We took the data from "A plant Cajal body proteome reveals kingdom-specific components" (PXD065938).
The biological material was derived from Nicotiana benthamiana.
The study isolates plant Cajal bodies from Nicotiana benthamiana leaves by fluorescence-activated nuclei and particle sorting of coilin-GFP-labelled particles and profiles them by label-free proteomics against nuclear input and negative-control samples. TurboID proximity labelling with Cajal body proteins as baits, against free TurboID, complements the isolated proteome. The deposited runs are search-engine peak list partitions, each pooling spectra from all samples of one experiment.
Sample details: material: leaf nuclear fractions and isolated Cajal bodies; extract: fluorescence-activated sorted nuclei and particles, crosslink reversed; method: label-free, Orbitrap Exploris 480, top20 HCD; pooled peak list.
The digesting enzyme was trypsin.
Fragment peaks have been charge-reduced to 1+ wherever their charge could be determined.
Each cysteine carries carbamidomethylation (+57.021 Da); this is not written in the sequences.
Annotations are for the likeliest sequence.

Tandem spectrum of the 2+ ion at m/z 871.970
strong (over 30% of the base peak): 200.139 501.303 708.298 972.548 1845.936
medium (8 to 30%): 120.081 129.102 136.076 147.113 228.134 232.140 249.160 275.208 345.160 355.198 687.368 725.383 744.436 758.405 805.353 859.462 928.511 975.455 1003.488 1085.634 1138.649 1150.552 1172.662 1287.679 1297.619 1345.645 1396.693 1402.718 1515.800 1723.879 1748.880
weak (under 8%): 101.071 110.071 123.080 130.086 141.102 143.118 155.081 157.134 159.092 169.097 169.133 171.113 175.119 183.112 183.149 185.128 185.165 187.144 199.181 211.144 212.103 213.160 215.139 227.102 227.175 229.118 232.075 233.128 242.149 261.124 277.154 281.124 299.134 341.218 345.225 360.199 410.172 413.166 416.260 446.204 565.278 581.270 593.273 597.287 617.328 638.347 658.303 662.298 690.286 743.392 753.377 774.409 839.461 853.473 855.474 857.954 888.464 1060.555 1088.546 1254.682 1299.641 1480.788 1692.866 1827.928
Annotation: y1 = 175.12, y2 = 232.14, y3 = 345.23, y4 = 416.26, y7 = 744.44, y8 = 859.46, y9 = 972.55, y10 = 1085.63, y11 = 1172.66, y12 = 1287.68, y13 = 1402.72, y14 = 1515.80, y14(2+) = 758.41, b2 = 228.13, b3 = 341.22, b6 = 658.30, b7-H2O = 753.38, a2 = 200.14, int ALG = 242.15, immonium Q = 101.07
Peptide call: NILDDSILDTQVALGR (0.99)
Modified residues: none | Calculated mass: 1741.9210 Da | Intensity explained: 25% | Bond coverage: 12 of 15 | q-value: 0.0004 | Order taken from the database: N1-I2, T10-V12